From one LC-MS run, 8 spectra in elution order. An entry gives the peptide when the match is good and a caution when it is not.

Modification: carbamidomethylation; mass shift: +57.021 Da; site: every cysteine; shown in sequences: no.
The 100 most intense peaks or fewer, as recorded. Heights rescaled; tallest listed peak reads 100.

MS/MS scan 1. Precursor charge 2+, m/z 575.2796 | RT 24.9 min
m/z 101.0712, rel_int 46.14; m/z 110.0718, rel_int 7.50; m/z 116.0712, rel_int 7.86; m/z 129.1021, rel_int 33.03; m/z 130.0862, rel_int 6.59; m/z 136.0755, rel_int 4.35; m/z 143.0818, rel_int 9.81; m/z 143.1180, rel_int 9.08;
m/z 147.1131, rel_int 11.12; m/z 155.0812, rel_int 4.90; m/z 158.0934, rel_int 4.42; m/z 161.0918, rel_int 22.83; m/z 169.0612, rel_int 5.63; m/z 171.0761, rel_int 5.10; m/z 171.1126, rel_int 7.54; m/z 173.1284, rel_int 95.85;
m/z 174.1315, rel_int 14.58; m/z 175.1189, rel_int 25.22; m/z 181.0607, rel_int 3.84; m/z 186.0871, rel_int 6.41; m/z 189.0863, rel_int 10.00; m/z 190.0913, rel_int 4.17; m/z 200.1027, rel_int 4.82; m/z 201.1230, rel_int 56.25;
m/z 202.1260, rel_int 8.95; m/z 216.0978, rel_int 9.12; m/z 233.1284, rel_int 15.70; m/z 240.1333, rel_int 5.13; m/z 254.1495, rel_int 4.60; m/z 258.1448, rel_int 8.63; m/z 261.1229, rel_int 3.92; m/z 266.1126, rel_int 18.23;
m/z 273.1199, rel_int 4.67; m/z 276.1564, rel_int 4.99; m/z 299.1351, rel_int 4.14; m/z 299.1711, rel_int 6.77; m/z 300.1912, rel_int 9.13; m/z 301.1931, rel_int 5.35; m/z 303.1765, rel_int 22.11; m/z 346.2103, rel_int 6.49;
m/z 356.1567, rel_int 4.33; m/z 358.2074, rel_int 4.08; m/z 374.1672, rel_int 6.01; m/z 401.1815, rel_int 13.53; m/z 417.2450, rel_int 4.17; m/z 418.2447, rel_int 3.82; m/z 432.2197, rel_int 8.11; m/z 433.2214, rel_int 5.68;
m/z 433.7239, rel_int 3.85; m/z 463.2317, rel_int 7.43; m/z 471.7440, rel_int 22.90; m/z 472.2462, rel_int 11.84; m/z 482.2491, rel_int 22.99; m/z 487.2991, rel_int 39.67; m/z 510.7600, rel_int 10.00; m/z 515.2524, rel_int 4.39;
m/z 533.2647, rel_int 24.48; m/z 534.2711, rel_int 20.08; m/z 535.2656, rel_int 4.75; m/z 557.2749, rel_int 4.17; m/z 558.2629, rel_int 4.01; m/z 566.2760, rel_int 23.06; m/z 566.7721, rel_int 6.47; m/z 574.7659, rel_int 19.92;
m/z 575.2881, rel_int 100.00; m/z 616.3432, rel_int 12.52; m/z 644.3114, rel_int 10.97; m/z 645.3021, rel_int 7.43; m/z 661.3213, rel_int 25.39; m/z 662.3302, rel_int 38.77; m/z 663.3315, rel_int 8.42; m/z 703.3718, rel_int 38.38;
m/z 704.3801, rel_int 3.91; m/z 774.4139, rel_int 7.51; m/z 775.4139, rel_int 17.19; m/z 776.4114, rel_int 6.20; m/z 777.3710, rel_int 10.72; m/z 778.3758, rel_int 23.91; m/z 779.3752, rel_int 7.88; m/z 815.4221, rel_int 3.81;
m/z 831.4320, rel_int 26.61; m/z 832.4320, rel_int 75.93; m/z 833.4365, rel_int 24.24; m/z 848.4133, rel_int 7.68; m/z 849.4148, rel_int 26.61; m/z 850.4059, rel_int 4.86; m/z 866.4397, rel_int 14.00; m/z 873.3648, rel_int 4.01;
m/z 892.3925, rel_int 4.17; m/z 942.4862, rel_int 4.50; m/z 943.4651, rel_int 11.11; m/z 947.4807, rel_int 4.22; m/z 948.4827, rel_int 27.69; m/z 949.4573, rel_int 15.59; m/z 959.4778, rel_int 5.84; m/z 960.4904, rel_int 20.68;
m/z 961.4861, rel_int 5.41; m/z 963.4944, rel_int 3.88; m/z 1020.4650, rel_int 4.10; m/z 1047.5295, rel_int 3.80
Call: EGPYSEPSKR
Certainty: very strong, 99%
Error: -1.4 ppm
Protein's organism: Mus musculus
Neutral mass: 1148.545 Da
Identified fragments: y1 175.1189, y4 487.2991, y5 616.3432, y6 703.3718, y7 866.4397, y8 963.4944, y8²⁺ 482.2491, y9²⁺ 510.7600, y1-NH3 158.0934, y7-NH3 849.4148, b2-H2O 169.0612, b3-H2O 266.1126, parent-H2O²⁺ 566.2760, imm. Y 136.0755, y6 isotope 704.3801

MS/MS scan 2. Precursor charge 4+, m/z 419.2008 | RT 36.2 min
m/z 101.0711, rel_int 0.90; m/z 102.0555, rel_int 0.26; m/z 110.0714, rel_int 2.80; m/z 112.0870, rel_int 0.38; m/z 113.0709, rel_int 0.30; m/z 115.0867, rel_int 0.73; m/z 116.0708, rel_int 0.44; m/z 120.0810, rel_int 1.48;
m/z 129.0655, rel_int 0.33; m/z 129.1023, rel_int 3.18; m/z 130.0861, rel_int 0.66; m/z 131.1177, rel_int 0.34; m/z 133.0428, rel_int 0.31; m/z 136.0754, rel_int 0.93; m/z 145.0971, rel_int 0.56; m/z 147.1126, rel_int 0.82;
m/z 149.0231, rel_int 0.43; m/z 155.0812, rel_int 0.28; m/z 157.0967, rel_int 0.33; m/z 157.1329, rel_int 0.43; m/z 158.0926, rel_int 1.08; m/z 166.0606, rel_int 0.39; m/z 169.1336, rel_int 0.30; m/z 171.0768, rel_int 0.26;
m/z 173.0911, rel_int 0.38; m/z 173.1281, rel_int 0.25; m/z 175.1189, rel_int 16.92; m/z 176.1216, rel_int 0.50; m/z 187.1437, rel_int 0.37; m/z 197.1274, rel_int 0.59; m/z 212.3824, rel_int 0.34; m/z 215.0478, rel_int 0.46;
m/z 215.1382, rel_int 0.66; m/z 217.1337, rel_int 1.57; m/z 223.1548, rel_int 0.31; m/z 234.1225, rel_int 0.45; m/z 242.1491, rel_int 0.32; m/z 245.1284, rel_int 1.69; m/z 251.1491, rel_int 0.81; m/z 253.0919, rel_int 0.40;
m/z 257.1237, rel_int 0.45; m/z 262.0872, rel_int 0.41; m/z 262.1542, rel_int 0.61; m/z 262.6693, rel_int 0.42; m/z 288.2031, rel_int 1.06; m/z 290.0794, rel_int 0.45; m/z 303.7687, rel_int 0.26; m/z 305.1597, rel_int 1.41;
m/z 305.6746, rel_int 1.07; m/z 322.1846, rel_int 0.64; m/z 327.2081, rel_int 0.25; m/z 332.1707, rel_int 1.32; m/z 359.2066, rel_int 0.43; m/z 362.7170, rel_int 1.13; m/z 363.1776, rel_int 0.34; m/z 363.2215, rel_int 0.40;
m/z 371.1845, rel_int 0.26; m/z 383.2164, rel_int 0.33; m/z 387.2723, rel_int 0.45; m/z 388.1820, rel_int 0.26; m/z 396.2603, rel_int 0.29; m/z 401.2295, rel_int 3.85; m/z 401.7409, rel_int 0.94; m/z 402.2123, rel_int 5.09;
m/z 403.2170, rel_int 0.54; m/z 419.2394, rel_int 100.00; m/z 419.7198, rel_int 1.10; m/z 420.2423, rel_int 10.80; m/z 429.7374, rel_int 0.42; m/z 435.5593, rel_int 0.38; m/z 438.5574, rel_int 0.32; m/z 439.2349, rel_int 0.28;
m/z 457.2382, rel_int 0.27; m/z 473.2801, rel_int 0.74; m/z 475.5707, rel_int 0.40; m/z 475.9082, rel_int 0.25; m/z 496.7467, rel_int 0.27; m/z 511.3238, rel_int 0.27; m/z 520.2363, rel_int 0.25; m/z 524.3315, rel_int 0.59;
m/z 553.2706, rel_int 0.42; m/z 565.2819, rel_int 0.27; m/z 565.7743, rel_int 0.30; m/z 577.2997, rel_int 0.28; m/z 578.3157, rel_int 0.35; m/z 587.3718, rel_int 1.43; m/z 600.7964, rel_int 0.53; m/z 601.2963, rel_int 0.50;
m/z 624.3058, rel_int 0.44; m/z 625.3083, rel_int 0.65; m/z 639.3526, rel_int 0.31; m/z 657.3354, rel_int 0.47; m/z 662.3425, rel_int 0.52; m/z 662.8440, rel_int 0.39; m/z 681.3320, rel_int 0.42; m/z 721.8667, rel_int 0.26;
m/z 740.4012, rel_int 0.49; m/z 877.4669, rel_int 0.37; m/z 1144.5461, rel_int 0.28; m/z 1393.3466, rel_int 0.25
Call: no peptide assigned
Neutral mass: 1672.774 Da

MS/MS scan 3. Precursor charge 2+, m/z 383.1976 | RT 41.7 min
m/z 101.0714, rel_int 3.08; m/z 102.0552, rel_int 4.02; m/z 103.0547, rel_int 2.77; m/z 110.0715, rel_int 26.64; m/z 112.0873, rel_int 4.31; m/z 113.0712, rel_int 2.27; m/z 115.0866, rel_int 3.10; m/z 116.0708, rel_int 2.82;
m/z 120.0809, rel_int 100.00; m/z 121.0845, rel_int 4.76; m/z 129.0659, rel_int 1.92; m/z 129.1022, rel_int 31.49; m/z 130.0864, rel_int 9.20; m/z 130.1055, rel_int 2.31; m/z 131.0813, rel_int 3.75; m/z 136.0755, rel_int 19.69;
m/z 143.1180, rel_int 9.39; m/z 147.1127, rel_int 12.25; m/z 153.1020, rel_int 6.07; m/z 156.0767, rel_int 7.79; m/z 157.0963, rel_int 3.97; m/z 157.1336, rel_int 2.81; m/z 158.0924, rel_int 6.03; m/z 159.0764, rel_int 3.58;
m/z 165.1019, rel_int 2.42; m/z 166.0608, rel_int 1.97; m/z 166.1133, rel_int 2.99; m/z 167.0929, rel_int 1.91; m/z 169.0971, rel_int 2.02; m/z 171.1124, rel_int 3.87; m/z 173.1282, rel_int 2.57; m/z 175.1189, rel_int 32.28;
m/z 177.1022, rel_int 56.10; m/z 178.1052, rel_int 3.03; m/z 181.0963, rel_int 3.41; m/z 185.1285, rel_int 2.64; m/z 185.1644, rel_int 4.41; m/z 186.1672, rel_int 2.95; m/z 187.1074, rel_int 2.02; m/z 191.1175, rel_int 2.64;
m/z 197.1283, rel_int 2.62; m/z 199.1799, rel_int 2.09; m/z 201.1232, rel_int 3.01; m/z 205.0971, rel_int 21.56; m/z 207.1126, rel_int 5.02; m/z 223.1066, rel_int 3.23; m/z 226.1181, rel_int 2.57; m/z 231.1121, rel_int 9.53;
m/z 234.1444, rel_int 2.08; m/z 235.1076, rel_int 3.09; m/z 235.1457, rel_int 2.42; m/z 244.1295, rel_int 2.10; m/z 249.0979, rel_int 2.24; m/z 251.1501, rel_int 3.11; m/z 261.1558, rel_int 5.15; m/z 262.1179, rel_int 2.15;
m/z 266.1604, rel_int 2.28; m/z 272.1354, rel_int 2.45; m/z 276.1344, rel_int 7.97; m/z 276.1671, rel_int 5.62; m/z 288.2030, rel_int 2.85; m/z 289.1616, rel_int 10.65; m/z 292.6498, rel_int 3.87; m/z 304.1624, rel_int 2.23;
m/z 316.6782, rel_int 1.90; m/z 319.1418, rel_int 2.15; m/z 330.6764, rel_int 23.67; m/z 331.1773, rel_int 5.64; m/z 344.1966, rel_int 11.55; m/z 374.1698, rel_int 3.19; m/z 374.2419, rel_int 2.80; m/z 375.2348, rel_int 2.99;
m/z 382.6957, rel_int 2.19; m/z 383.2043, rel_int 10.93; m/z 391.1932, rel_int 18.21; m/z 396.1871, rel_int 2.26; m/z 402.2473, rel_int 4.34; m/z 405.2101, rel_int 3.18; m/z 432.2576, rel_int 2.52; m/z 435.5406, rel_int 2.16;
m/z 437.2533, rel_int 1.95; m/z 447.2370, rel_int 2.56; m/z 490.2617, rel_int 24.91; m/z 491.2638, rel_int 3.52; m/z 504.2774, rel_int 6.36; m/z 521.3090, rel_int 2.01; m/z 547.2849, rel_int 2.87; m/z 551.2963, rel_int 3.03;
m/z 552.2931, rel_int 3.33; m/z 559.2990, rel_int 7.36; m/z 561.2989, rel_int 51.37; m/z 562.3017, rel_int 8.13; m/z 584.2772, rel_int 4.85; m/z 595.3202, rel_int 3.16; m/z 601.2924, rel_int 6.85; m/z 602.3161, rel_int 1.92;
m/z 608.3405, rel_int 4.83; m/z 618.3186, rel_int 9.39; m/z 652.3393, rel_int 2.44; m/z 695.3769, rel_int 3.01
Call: GFAVSER
Certainty: moderate, 75%
Neutral mass: 764.381 Da
Identified fragments: y1 175.1189, y2 304.1624, y3 391.1932, y4 490.2617, y5 561.2989, b2 205.0971, b3 276.1344, y1-NH3 158.0924, y3-NH3 374.1698, a2 177.1022, internal-AV-CO 143.1180, internal-VS-H2O 169.0971, internal-AV 171.1124, internal-VS 187.1074, internal-FAVS 405.2101, imm. E 102.0552, imm. R-NH3 112.0873, imm. F 120.0809, imm. F isotope 121.0845, a2 isotope 178.1052, y4 isotope 491.2638, y5 isotope 562.3017

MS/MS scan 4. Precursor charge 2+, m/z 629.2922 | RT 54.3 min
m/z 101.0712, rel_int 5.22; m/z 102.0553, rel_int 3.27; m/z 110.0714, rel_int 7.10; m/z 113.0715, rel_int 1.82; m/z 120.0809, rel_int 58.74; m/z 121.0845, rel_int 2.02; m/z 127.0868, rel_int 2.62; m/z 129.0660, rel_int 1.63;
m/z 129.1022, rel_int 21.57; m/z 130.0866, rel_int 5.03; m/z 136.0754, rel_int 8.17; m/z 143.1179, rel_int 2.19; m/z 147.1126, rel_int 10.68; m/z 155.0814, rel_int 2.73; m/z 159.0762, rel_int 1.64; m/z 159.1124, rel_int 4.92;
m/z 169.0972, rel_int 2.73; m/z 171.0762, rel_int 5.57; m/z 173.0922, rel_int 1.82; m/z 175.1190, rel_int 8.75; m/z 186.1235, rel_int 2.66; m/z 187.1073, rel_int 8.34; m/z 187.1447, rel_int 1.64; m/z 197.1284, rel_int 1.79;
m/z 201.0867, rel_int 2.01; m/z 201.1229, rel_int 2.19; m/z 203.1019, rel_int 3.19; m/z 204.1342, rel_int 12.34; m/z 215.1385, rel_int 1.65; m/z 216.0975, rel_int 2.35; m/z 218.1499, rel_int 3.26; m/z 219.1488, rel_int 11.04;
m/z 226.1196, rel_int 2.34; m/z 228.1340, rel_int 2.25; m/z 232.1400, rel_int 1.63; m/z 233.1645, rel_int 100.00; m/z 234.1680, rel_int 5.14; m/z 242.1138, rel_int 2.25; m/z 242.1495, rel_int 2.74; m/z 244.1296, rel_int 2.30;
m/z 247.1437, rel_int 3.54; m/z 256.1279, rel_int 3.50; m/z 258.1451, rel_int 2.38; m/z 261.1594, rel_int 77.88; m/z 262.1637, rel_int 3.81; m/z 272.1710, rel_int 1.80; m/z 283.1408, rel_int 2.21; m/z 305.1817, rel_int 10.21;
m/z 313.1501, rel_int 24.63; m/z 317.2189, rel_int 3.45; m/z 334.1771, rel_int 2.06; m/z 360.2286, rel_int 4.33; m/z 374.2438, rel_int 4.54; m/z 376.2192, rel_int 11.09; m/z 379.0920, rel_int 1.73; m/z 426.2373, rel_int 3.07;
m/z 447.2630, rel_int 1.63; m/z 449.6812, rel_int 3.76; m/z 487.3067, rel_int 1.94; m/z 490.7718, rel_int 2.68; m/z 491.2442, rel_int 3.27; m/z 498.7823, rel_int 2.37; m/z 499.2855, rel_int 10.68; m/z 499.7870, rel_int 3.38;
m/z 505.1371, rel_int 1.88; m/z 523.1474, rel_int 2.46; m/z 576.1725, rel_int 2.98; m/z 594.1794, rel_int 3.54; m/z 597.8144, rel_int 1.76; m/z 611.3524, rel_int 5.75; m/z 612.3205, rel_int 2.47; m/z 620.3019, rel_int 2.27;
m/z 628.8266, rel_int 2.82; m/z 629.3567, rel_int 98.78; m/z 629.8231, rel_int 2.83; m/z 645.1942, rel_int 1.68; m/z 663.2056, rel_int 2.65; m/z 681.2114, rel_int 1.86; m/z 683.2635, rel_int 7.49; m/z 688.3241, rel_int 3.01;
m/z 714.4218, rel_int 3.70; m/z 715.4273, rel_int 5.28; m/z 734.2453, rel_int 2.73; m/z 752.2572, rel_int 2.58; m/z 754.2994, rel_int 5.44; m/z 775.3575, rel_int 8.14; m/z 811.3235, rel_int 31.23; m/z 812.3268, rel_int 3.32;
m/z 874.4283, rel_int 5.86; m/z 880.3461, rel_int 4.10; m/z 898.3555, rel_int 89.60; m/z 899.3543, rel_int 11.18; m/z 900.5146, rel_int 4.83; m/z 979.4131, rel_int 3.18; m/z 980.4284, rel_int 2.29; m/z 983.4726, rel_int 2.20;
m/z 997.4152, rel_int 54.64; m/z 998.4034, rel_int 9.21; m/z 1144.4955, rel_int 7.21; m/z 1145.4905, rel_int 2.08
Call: no reliable match
Neutral mass: 1256.570 Da

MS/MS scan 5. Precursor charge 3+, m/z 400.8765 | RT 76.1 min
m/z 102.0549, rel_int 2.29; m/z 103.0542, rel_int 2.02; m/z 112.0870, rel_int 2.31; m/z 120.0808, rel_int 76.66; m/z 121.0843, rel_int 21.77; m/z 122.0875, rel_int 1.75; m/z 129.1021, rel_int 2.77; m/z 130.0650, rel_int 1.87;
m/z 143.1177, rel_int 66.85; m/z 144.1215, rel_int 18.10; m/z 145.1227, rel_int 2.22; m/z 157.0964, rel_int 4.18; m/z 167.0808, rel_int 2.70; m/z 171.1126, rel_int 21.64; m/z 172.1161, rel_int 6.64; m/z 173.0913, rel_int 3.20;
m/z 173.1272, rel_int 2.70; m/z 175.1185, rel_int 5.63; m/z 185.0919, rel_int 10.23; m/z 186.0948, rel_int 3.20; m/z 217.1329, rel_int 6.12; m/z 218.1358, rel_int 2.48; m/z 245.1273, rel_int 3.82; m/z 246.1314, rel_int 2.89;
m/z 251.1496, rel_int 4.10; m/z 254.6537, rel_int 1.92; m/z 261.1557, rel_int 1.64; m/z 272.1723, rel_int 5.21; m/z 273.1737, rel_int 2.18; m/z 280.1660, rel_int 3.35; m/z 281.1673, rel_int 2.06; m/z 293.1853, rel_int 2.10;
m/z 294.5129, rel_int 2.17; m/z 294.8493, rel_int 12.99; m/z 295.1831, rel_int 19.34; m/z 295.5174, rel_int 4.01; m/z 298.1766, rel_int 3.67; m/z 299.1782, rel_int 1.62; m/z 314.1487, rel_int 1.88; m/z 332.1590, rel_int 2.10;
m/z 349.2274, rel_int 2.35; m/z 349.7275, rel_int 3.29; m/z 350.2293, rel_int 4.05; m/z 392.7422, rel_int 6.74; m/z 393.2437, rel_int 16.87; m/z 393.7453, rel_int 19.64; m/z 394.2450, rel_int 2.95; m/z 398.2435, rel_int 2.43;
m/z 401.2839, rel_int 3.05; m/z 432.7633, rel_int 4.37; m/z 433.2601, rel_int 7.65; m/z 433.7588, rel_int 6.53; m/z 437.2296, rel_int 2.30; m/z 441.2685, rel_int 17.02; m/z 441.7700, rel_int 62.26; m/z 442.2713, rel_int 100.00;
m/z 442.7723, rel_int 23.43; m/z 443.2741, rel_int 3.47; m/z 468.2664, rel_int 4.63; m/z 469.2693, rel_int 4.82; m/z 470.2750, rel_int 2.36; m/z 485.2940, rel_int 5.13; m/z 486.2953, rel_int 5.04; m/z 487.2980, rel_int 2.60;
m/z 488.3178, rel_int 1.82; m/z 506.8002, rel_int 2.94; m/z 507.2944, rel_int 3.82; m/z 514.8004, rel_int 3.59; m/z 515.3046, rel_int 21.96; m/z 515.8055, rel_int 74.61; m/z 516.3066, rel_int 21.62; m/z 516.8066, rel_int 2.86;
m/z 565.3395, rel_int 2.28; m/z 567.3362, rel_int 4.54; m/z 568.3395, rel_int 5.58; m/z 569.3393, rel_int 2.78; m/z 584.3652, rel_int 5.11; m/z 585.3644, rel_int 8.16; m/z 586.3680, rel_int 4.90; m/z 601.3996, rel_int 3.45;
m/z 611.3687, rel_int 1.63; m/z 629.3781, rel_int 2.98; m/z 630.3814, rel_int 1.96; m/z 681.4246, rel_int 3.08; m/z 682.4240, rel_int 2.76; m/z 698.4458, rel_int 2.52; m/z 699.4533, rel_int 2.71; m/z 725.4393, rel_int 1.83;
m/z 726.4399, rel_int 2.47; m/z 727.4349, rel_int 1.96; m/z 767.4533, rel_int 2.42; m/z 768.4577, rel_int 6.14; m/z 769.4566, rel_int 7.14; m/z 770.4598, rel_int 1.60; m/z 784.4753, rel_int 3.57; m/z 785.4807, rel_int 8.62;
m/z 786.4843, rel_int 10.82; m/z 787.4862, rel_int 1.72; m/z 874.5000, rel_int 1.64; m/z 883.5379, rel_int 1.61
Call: (+42.01)-M(+15.99)EPPAAKRSR
Certainty: weak, 45%
Neutral mass: 1199.608 Da
Identified fragments: y1 175.1185, y7 785.4807, y7²⁺ 393.2437, y8²⁺ 441.7700, y8³⁺ 294.8493, y2-NH3 245.1273, y7-H2O 767.4533, y7-NH3 768.4577, y8-H2O²⁺ 432.7633, y8-NH3²⁺ 433.2601, imm. E 102.0549, imm. R-NH3 112.0870, y8-NH3²⁺ isotope 433.7588

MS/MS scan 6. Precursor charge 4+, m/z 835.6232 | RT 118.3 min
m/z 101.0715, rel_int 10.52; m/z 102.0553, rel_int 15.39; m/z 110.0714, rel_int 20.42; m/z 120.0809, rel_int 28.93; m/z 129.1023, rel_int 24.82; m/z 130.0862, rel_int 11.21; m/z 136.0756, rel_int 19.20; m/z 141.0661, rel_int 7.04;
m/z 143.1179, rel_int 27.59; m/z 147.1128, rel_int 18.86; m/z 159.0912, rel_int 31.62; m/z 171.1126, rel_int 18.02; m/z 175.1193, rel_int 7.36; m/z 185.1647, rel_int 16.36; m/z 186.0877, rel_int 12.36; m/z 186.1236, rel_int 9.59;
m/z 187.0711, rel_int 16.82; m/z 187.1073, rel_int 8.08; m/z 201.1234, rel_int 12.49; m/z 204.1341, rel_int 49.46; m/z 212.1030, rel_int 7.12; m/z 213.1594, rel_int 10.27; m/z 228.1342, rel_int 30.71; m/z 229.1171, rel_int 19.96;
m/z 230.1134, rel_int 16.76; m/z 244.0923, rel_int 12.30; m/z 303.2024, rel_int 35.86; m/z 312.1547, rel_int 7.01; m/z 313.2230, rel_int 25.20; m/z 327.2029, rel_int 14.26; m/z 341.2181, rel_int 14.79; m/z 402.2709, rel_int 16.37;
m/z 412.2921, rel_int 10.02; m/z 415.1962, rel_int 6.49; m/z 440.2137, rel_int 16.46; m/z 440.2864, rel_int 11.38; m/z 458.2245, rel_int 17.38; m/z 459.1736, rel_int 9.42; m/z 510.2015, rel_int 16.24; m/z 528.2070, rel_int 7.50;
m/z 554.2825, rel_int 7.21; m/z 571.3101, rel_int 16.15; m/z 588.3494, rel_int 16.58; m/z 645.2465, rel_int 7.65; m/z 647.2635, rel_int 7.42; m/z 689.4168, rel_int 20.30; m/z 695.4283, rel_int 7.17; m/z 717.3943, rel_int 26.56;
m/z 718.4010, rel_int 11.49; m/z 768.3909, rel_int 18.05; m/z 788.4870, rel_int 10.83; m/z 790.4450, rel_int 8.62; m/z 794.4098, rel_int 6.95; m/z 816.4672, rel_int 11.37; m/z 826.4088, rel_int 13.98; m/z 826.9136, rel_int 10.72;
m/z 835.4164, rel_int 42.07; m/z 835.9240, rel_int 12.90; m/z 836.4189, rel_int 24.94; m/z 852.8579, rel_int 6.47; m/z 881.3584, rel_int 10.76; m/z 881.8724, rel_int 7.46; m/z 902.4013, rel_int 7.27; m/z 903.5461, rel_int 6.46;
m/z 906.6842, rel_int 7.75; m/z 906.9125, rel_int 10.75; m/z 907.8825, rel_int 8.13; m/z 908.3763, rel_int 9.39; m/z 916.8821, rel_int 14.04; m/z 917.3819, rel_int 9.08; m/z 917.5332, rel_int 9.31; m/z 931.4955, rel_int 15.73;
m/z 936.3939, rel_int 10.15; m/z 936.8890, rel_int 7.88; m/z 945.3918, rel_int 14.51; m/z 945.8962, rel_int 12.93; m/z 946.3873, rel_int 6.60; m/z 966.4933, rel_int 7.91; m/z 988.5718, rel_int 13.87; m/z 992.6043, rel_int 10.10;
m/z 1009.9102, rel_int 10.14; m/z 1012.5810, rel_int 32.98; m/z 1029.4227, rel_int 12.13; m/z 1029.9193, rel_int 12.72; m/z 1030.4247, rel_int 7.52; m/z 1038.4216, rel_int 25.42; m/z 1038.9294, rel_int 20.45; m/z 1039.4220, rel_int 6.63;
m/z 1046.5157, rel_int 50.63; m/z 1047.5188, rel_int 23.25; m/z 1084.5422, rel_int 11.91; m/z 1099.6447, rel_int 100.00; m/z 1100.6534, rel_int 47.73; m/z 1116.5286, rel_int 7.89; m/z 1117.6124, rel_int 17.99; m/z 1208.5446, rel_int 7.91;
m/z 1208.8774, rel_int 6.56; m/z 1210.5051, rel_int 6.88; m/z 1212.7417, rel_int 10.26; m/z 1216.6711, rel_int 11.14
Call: unidentified
Neutral mass: 3338.464 Da

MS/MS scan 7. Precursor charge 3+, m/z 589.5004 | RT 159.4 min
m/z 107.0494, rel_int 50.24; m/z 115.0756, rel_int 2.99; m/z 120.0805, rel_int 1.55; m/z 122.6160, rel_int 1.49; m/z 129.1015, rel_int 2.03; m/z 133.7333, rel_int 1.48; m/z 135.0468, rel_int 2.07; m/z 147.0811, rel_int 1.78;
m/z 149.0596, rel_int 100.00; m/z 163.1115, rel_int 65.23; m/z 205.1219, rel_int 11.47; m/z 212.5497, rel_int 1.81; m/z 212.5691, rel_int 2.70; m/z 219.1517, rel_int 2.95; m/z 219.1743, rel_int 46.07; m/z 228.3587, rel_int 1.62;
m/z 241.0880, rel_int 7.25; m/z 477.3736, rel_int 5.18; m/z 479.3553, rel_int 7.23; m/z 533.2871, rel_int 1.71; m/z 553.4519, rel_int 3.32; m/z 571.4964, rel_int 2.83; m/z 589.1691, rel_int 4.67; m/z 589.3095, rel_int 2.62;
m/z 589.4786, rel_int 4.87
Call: no reliable match
Neutral mass: 1765.479 Da

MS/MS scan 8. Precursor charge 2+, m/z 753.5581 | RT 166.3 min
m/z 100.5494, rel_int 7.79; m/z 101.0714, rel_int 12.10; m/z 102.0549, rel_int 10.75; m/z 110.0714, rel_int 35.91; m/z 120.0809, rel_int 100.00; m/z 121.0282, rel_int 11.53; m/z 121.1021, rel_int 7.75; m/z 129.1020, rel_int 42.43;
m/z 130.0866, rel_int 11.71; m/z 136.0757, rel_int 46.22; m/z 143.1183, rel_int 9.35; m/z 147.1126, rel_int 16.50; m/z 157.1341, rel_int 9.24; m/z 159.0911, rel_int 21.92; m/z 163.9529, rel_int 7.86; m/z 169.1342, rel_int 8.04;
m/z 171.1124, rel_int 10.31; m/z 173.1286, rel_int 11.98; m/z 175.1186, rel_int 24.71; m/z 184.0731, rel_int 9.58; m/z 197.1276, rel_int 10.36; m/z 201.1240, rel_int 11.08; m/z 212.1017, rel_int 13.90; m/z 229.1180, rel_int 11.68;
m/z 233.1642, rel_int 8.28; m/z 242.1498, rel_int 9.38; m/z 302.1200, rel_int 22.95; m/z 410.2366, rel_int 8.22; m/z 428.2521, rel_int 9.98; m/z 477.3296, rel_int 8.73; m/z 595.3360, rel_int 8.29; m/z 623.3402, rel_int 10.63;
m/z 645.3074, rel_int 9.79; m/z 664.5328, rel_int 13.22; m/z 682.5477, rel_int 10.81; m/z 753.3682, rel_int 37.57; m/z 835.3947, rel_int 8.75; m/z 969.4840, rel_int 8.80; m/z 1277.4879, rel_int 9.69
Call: none found
Neutral mass: 1505.102 Da

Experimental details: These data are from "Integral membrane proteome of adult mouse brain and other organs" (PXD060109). Sample organism: Mus musculus. Sample conditions: genotype: wild type; material: lung; extract: integral membrane fraction (carbonate-extracted); time: adult. The proteins underwent trypsin digestion.